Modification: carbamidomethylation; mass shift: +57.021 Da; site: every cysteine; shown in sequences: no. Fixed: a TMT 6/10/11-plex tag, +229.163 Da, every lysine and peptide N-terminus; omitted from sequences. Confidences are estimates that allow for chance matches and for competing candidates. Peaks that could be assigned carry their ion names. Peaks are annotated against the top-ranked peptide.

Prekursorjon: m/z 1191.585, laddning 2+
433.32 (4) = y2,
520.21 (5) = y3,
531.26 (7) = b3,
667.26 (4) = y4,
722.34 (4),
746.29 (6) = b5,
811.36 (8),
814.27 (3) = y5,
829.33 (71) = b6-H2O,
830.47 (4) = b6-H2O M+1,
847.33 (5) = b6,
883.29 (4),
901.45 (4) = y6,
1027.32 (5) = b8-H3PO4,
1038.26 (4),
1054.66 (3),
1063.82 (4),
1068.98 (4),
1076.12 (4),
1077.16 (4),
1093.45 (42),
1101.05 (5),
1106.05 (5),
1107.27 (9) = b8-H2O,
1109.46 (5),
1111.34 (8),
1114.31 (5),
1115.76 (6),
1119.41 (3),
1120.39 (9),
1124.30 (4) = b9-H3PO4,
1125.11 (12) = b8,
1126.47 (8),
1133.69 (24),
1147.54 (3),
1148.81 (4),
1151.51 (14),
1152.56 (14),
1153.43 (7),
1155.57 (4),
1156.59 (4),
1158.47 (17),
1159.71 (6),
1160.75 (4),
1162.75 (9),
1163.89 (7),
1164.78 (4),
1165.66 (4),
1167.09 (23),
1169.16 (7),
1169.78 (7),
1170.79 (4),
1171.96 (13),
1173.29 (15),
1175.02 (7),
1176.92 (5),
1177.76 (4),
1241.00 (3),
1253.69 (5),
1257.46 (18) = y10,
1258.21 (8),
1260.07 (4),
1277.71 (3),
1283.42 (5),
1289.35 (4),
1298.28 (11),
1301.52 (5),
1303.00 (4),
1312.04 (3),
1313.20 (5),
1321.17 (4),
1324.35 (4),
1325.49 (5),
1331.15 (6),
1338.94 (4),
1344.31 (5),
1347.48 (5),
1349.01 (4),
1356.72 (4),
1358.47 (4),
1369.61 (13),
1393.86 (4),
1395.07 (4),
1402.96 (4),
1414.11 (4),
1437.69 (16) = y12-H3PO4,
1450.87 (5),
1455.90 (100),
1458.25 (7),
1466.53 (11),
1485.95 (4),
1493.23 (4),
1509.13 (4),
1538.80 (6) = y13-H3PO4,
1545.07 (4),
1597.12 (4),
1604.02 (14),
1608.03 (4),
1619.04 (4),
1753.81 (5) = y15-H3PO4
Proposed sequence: TAESQTPT(+79.97)PSATSFFSGK - 0.80; TAESQT(+79.97)PTPSATSFFSGK - 0.15
These differ only in where the modification sits.
Protein's organism: Homo sapiens

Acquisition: The specimen is from Homo sapiens. The sample: strain: HEK293T; material: cells; extract: phosphopeptide enrichment (Fe-NTA); fraction: 1. Peptides were generated by digestion with trypsin. Instrument: Orbitrap Fusion Lumos (fragmentation by CID). Expect fragment mass errors of up to 0.5 m/z.